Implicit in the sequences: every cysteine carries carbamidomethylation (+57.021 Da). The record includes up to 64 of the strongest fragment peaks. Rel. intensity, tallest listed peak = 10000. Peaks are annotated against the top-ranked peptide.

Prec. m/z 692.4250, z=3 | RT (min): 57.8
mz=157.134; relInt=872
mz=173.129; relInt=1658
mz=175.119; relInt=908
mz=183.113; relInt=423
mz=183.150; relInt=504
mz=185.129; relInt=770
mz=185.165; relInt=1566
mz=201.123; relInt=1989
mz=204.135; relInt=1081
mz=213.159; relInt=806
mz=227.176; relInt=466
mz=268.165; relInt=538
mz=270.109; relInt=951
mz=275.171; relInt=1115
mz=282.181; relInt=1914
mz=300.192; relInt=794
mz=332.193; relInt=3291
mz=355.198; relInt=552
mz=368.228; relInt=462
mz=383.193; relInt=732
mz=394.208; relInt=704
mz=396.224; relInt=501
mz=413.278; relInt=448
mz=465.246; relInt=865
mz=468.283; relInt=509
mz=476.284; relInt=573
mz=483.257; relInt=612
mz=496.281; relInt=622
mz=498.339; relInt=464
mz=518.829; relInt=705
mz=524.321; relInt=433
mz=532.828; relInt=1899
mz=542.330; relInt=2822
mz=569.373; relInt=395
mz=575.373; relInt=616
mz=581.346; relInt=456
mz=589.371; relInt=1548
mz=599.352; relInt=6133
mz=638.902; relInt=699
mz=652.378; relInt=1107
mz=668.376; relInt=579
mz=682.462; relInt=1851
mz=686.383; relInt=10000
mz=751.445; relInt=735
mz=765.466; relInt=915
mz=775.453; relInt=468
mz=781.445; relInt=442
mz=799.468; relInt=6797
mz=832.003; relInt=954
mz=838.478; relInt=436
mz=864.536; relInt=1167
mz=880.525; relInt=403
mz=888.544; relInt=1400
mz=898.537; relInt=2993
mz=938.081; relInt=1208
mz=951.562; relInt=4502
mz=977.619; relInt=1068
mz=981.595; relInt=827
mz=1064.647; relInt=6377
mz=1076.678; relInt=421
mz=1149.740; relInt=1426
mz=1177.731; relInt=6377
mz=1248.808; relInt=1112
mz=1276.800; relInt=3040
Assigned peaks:
| m/z | ion |
|---|---|
| 204.135 | y_2+ |
| 275.171 | y_3+ |
| 332.193 | y_4+ |
| 542.330 | y_6+ |
| 599.352 | y_7+ |
| 686.383 | y_8+ |
| 799.468 | y_9+ |
| 898.537 | y_10+ |
| 775.453 | y_16++ |
| 832.003 | y_17++ |
| 888.544 | y_18++ |
| 938.081 | y_19++ |
| 981.595 | y_20++ |
| 201.123 | b_2+ |
| 300.192 | b_3+ |
| 413.278 | b_4+ |
| 682.462 | b_6+ |
| 951.562 | b_9+ |
| 476.284 | b_9++ |
| 1064.647 | b_10+ |
| 532.828 | b_10++ |
| 1177.731 | b_11+ |
| 589.371 | b_11++ |
| 1276.800 | b_12+ |
| 638.902 | b_12++ |
| 668.376 | y_8-H2O+ |
| 880.525 | y_10-H2O+ |
| 183.113 | b_2-H2O+ |
| 282.181 | b_3-H2O+ |
| 173.129 | a_2+ |
| 1149.740 | a_11+ |
| 1248.808 | a_12+ |
| 185.165 | internal VL-CO |
| 213.159 | internal VL |
| 227.176 | internal LL |
| 268.165 | internal GPL |
| 270.109 | internal PGD |
| 355.198 | internal LSGP |
| 383.193 | internal PGDL |
| 396.224 | internal PLGAG |
| 496.281 | internal PGDLL |
Sequence: LSVLLRPGDLLVLSGPLGAGK
How sure: 99%
Error: +0.8 ppm
Explained intensity: 84%
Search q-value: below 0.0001

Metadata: The biological material was derived from Frankia alni ACN14a. Experimental condition: strain: ACN14a. Digestion was done with trypsin. Acquisition instrument: Q Exactive.